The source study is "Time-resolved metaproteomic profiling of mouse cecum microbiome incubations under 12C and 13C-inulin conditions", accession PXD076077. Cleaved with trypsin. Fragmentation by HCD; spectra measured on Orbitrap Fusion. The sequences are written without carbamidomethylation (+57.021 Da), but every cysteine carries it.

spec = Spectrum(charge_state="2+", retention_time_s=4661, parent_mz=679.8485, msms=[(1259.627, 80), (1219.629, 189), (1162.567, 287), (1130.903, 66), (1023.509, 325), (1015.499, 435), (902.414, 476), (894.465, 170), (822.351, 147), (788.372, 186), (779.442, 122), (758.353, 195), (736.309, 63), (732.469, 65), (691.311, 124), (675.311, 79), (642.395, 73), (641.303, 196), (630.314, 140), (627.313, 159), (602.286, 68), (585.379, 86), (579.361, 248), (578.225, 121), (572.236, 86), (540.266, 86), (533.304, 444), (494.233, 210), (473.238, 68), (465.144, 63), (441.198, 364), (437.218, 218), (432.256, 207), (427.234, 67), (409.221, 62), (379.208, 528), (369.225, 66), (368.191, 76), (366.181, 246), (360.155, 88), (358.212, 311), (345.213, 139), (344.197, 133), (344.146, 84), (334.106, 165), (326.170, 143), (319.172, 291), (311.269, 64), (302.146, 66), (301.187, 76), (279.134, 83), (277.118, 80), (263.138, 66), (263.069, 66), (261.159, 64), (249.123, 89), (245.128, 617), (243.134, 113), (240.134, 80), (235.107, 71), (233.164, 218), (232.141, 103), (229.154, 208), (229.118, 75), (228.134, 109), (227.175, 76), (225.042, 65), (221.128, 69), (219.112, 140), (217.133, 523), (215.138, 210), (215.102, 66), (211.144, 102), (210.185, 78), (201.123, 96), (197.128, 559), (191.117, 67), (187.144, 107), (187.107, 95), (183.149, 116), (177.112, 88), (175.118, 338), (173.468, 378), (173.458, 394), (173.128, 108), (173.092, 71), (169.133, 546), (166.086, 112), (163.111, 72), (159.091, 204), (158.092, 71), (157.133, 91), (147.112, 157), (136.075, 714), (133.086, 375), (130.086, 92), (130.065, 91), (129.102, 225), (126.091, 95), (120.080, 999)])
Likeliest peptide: VPFINFFDGFR
Chance of being right: 50%
Runners-up: VPFLNFFDGFR [50%]
The I/L forms fit the peaks equally well.
What each peak is (best match):
120.080 → imm. F
158.092 → y1-17
169.133 → a2
175.118 → y1
197.128 → b2
344.197 → b3
358.212 → internal PFI
379.208 → y3
494.233 → y4
630.314 → y10^2
641.303 → y5
788.372 → y6
902.414 → y7
1015.499 → y8
1162.567 → y9
1259.627 → y10